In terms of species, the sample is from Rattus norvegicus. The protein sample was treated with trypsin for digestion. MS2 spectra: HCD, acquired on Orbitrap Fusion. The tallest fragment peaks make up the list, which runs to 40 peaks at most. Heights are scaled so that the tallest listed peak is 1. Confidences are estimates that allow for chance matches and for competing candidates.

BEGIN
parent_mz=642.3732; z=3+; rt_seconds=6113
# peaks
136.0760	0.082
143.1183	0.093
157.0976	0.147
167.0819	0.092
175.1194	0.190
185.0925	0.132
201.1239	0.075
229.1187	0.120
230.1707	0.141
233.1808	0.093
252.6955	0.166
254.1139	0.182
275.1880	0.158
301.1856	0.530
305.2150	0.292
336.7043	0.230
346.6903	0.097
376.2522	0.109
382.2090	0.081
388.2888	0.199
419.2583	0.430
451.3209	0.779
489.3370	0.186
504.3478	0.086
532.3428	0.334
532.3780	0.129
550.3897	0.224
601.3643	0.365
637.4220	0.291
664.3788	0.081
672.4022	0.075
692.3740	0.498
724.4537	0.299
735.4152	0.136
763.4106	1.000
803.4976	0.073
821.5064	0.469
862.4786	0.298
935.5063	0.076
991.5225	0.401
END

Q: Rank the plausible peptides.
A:
* [+304.2071]-NLC[+57.0215]AVELPSSVK[+304.2071]: firm

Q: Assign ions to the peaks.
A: 763.4106: b4, 451.3209: y1, 692.3740: b3, 821.5064: y5, 419.2583: b1, 991.5225: b6, 532.3428: b2, 724.4537: y4, 862.4786: b5, 305.2150: intact tag, 637.4220: y3, 550.3897: y2, 157.0976: internal PS-CO, 735.4152: a4, 185.0925: internal PS, 532.3780: y2-H2O, 229.1187: internal VE, 167.0819: internal PS-H2O, 504.3478: a2, 664.3788: a3, 201.1239: internal VE-CO, 803.4976: y5-H2O

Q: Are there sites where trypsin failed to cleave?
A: It has none.